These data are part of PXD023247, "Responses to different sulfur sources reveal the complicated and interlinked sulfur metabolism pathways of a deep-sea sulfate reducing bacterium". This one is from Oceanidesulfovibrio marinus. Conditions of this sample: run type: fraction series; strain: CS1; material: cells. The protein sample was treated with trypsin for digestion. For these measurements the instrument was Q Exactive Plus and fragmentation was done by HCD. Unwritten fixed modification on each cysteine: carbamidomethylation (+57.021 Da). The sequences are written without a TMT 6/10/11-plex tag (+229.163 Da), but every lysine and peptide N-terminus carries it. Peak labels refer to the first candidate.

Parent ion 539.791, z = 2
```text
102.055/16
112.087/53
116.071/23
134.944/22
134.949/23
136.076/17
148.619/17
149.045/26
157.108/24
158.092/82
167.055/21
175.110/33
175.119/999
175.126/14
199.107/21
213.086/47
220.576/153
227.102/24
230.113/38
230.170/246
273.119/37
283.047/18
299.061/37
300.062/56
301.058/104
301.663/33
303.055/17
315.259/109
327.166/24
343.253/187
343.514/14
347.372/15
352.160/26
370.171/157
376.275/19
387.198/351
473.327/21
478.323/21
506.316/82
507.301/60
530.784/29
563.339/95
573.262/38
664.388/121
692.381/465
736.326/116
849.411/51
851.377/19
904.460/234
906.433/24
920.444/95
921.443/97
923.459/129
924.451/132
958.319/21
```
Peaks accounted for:
y_1 175.119
y_3 387.198
y_5 573.262
y_6 736.326
b_1 343.253
b_2 506.316
b_3 563.339
b_4 692.381
b_6 904.460
y_1-H2O 157.108
y_1-NH3 158.092
y_2-NH3 273.119
y_3-NH3 370.171
a_1 315.259
a_2 478.323
a_4 664.388
prec-H2O²⁺ 530.784
internal EP-CO 199.107
internal PD 213.086
internal EP 227.102
imm(E) 102.055
imm(R-NH3) 112.087
imm(Y) 136.076
whole tag 230.170
Leading candidate: LYGEPDR - 95%
Formula: C45[13C]4H76N11[15N]O15; Calculated mass: 1077.5658 Da; Intensity explained: 72%; Cleavages seen: 5 of 6; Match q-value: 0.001; Source protein: Type I-C CRISPR-associated protein Cas8c/Csd1 (cas8c, A0ABX6NI11); Protein positions: 166-172; Species: Oceanidesulfovibrio marinus; Order not fixed by the main ion series: P5-D6